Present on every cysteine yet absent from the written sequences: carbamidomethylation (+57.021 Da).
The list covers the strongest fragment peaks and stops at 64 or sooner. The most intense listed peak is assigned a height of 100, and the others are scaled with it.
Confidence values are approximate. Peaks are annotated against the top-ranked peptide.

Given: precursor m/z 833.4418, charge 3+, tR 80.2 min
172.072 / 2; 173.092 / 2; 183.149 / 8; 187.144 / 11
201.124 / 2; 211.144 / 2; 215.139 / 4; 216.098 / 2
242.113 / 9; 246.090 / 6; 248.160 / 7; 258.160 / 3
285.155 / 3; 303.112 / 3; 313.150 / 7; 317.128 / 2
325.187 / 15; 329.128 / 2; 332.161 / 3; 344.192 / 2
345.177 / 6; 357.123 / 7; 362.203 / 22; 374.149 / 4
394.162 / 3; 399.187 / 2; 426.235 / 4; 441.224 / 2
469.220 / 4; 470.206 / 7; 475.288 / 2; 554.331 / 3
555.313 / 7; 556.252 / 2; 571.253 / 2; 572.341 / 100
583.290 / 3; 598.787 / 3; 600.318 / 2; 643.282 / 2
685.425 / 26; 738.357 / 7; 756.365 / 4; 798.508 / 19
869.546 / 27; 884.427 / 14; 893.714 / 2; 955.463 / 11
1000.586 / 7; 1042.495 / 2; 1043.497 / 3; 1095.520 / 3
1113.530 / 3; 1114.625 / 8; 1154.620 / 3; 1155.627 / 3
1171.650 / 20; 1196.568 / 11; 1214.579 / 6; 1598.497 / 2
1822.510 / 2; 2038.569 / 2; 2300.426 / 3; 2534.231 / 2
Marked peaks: 248.160 -> y2 +TK, 362.203 -> y3 +N, 475.288 -> y4 +I, 572.341 -> y5 +P, 685.425 -> y6 +L, 798.508 -> y7 +L, 869.546 -> y8 +A, 1000.586 -> y9 +M, 1114.625 -> y10 +N, 1171.650 -> y11 +G, 332.161 -> b3 +PAY, 469.220 -> b4 +H, 556.252 -> b5 +S, 643.282 -> b6 +S, 756.365 -> b7 +L, 884.427 -> b8 +Q, 955.463 -> b9 +A, 1042.495 -> b10 +S, 1113.530 -> b11 +A, 1214.579 -> b12 +T, 344.192 -> y3-H2O, 345.177 -> y3-NH3, 173.092 -> y3-NH3^2, 554.331 -> y5-H2O, 555.313 -> y5-NH3, 1154.620 -> y11-NH3, 738.357 -> b7-H2O, 1095.520 -> b11-H2O, 1196.568 -> b12-H2O, 598.787 -> b12-H2O^2, 441.224 -> a4, 172.072 -> int(GN), 183.149 -> int(LP-CO), 187.144 -> int(TI-CO), 201.124 -> int(SL), 211.144 -> int(LP), 215.139 -> int(TI), 216.098 -> int(NT), 246.090 -> int(NM), 285.155 -> int(IGN), 303.112 -> int(GNM), 317.128 -> int(NMA), 325.187 -> int(PIN), 374.149 -> int(GNMA), 426.235 -> int(PINT), 1155.627 -> y11-NH3 iso1
Best candidate: PAYHSSLQASATIGNMALLPINTK
Conf.: very high, 98%
Modifications: none | Calculated monoisotopic mass: 2497.2999 Da | Measured neutral mass: 2497.304 Da | Order not shown by the fragments: P1-Y3, T23-K24

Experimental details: The digest was prepared with trypsin. Recorded on Q Exactive.